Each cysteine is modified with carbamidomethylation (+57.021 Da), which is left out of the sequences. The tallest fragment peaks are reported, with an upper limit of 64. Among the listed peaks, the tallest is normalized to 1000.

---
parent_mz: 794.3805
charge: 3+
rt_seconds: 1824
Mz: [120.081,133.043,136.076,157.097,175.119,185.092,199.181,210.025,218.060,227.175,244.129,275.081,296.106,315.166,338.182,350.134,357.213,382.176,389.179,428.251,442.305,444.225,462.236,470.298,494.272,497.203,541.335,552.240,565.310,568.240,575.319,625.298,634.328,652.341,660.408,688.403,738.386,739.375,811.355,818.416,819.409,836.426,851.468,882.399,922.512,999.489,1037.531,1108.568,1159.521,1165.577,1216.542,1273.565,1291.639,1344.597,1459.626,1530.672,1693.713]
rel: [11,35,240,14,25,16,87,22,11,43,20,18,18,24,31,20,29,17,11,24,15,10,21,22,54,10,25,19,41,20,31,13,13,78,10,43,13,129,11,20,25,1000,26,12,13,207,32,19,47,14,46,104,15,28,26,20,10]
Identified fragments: 120.081: immonium F | 133.043: immonium C(cam) | 136.076: immonium Y | 157.097: internal-GV | 175.119: y1 | 185.092: internal-PS | 199.181: a2 | 218.060: internal-GC | 227.175: b2 | 244.129: internal-SGV | 275.081: internal-GGC | 315.166: internal-SGVA | 338.182: y2 | 350.134: internal-YAD | 357.213: internal-ISGV | 382.176: internal-AFY | 442.305: a5 | 470.298: b5 | 494.272: y4 | 497.203: internal-FYAD | 541.335: b6 | 565.310: y5 | 634.328: y6-H2O | 652.341: y6 | 660.408: a7 | 688.403: b7 | 739.375: y7 | 818.416: y8-H2O | 836.426: y8 | 851.468: b8 | 922.512: b9 | 999.489: y9 | 1037.531: b10 | 1108.568: b11 | 1159.521: y10 | 1216.542: y11 | 1273.565: y12 | 1344.597: y13 | 1459.626: y14 | 1530.672: y15
Hits:
1. IISGVAFYADAGGCYPSSAGVYR	0.99
Modified residues: only the fixed ones
Formula: C107H157N27O33S
Monoisotopic mass: 2380.1158 Da
Cleavages seen: 18 of 22
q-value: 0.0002
From protein: Uncharacterized protein (ACA1_074730, L8HHH3)
Location: 56-78
Precursor neutral mass: 2380.120 Da

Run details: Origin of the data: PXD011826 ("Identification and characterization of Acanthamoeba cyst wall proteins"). Taxon: Acanthamoeba castellanii str. Neff. The sample: strain: Neff; material: purified mature cyst walls. Cleavage enzyme: trypsin.